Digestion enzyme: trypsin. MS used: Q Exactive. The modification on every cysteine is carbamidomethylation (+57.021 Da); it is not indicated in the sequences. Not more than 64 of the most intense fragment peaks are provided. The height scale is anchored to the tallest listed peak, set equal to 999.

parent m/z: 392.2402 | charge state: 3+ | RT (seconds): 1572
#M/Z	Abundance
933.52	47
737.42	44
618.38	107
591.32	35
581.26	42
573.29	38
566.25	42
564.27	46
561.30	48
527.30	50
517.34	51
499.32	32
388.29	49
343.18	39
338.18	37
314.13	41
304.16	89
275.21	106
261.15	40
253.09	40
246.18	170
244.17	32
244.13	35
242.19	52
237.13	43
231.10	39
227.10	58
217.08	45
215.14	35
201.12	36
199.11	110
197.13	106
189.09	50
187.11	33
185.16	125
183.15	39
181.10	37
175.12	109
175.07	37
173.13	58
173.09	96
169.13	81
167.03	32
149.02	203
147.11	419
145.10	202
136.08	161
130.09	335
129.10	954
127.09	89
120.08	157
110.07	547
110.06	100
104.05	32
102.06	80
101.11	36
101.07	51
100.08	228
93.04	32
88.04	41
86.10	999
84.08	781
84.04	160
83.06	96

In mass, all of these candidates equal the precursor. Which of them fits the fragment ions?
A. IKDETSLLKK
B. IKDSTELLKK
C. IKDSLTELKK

C - IKDSLTELKK.

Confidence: confident
Fragment ions:
- y1, 147.11
- y2, 275.21
- y3, 388.29
- y4, 517.34
- y5, 618.38
- y8, 933.52
- b2, 242.19
- y1-H2O, 129.10
- y1-NH3, 130.09
- y4-H2O, 499.32
- immonium E-H2O, 84.04
- immonium K-NH3, 84.08
- immonium L/I, 86.10
- immonium D, 88.04
- immonium K, 101.11
- immonium E, 102.06